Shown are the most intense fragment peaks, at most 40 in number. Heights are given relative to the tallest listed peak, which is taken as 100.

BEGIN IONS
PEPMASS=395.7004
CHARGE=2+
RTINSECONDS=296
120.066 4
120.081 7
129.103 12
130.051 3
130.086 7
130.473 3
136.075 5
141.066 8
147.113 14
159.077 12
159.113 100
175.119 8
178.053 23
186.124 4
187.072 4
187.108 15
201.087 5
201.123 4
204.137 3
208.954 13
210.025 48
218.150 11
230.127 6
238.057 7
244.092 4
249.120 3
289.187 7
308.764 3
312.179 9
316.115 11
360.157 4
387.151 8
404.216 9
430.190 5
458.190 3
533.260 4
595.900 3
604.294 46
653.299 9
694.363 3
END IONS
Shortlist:
1. SVAEDAAK 99%
Modified residues: none
Chemical formula: C32H55N9O14
Calculated monoisotopic mass: 789.3868 Da
Precursor mass error: -0.8 ppm
Cleavages seen: 6 of 7
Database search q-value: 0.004
From protein: Cadherin-related family member 2 (CDHR2, Q9BYE9)
Location: 249-256
Taxon: Homo sapiens
Measured neutral mass: 789.386 Da
Order not fixed by the main ion series: S1-V2
Matched peaks: 159.11 a2 | 604.29 y6 | 187.11 b2 | 147.11 y1 | 159.08 int DA-CO | 129.10 y1-H2O | 218.15 y2 | 316.12 int AED | 404.22 y4 | 387.15 int AEDA | 130.09 y1-NH3 | 289.19 y3 | 201.09 int AE | 201.12 y2-NH3 | 533.26 y5 | 187.07 int DA

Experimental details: Derived from Homo sapiens. Products resuspended in water, centrifuged into soluble and insoluble fractions; SDS boiling, bead-beating, FASP trypsin/LysC digestion, C18 cleanup; label-free DDA on Vanquish Neo nanoLC with EASY-Spray C18 column and Orbitrap Exploris 480. Digestion: trypsin. Instrument: Orbitrap Exploris 480 (fragmentation by HCD).